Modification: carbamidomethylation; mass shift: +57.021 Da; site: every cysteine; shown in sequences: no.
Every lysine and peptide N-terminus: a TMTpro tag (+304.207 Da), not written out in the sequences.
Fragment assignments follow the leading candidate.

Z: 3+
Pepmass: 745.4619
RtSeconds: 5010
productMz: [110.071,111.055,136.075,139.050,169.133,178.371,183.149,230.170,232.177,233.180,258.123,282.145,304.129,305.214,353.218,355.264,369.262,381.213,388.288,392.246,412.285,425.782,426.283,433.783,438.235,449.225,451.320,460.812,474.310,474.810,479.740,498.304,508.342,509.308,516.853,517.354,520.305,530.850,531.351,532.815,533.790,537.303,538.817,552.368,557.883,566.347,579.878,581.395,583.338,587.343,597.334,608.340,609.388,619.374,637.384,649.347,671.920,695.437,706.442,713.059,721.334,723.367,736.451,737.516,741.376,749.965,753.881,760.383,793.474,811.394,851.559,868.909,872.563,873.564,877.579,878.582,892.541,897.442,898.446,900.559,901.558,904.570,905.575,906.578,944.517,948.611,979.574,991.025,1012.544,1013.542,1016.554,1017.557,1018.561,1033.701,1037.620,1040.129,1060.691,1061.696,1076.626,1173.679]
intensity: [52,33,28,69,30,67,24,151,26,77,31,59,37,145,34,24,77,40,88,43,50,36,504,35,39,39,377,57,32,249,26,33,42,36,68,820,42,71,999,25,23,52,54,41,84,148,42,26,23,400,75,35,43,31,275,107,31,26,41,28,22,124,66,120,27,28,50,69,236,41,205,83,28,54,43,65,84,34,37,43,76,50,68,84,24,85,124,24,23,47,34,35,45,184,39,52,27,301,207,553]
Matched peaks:
- 451.320: y1 +K
- 566.347: y2 +D
- 637.384: y3 +A
- 736.451: y4 +V
- 793.474: y5 +G
- 892.541: y6 +V
- 979.574: y7 +S
- 1076.626: y8 +P
- 538.817: y8²⁺
- 1173.679: y9 +P
- 587.343: y9²⁺
- 737.516: b1 +K
- 369.262: b1²⁺
- 851.559: b2 +N
- 426.283: b2²⁺
- 948.611: b3 +P
- 474.810: b3²⁺
- 1061.696: b4 +L
- 531.351: b4²⁺
- 579.878: b5²⁺ +P
- 671.920: b7²⁺ +PS
- 749.965: b9²⁺ +VG
- 619.374: y3-H2O
- 1033.701: a4
- 282.145: int(PPS)
- 381.213: int(PPSV)
- 438.235: int(PPSVG)
- 537.303: int(PPSVGV)
- 305.214: intact tag
Proposed peptide: KNPLPPSVGVADK 0.99
Chemical formula: C83[13C]21H175N19[15N]6O27
Theoretical neutral mass: 2233.3616 Da
Cleavages seen: 12 of 12
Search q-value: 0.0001
Source protein: SERPINE1 mRNA-binding protein 1 (Serbp1, Q9CY58)
Measured neutral mass: 2233.364 Da

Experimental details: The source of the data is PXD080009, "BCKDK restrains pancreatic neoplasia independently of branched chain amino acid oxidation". The analysed material came from Mus musculus. Protease used: trypsin. Spectra were recorded on Orbitrap Fusion Lumos using HCD fragmentation.